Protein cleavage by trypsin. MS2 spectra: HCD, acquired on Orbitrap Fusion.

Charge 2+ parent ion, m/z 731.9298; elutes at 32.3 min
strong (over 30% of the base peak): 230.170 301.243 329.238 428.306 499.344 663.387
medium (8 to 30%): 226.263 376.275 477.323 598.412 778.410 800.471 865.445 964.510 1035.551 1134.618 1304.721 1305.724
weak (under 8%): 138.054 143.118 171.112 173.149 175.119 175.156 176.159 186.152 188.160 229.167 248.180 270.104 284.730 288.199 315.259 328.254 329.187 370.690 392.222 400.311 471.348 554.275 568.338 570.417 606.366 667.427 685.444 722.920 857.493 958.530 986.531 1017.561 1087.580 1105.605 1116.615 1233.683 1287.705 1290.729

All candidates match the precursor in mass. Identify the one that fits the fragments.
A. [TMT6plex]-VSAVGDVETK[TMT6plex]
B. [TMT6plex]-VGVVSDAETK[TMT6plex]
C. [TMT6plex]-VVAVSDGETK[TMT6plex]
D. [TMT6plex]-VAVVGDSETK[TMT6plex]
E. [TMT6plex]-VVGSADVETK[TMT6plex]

Answer: C
Matching the b and y ions to the spectrum gives 8 for A, 8 for B, 18 for C, 12 for D and 10 for E.

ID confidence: confident
Explained peaks:
ion	m/z
internal VA-CO	143.12
internal VA	171.11
tag ion	230.17
a1	301.24
b1	329.24
y1	376.28
a2	400.31
b2	428.31
a3	471.35
y2	477.32
b3	499.34
a4	570.42
b4	598.41
y3	606.37
y4	663.39
b5-H2O	667.43
b5	685.44
parent-H2O²⁺	722.92
y5	778.41
b6	800.47
b7	857.49
y6	865.45
y7	964.51
b8	986.53
y8	1035.55
b9	1087.58
y9-H2O	1116.62
y9	1134.62